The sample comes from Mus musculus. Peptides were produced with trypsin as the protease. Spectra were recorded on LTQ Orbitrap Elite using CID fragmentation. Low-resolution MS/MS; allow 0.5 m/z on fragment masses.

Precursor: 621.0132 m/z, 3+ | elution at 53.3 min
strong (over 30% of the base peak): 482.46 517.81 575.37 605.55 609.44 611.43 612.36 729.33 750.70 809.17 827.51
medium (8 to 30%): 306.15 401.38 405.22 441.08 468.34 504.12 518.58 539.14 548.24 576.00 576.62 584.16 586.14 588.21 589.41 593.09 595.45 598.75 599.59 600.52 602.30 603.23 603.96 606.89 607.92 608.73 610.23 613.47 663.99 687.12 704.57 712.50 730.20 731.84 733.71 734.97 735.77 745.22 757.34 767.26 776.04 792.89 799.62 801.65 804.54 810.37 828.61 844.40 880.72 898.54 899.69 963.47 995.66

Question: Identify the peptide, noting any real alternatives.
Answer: {"MKDKYTPVADTPILIR": 0.99}

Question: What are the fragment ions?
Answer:
mz,ion
401.38,y3+
611.43,y5+
712.50,y6+
827.51,y7+
898.54,y8+
801.65,y14++
963.47,b8+
482.46,b8++
517.81,b9++
575.37,b10++
612.36,y5+ iso1
828.61,y7+ iso1
899.69,y8+ iso1

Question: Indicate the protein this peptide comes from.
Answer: Nebulin (Neb, A0A571BF58), residues 5962 to 5977.

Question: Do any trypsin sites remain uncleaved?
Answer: After K2 and K4; 2 in total.